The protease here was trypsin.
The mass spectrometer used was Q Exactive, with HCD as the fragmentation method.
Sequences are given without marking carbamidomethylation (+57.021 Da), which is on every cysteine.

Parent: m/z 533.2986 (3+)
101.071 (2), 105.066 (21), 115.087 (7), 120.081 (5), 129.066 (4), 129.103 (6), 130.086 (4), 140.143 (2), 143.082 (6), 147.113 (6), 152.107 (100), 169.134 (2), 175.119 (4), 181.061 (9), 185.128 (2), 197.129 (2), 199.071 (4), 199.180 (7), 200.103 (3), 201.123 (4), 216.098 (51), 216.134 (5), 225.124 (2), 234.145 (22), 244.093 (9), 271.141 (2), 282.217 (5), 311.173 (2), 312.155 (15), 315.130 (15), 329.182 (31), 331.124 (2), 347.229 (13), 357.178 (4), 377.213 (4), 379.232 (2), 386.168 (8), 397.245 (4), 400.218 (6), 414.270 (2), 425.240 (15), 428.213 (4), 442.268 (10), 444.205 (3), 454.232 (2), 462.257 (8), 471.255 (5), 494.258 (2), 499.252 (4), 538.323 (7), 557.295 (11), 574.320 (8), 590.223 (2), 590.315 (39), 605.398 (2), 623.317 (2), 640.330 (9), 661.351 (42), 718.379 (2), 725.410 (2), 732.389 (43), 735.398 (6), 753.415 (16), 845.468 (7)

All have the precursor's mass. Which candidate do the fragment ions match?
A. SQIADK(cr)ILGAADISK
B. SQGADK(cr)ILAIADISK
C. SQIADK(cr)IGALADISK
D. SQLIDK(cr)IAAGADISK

Best fit: D

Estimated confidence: 99%
Matched peaks: {"imm. Q": 101.071, "internal AA-28": 115.087, "internal AG": 129.066, "y1-18": 129.103, "y1-17": 130.086, "internal AA": 143.082, "y1": 147.113, "internal IA": 185.128, "b2-17": 199.071, "internal AAG": 200.103, "internal IS": 201.123, "b2": 216.098, "y2-18": 216.134, "y2": 234.145, "internal GAD": 244.093, "internal AAGA": 271.141, "b3-18": 311.173, "b3-17": 312.155, "internal AGAD": 315.130, "b3": 329.182, "y3": 347.229, "internal GADI": 357.178, "b6^2": 377.213, "a4": 414.270, "b4-17": 425.240, "b4": 442.268, "y4": 462.257, "internal LIDK(cr)": 538.323, "b5": 557.295, "y6": 590.315, "y7": 661.351, "y8": 732.389, "b6-18": 735.398, "b6": 753.415, "y9": 845.468}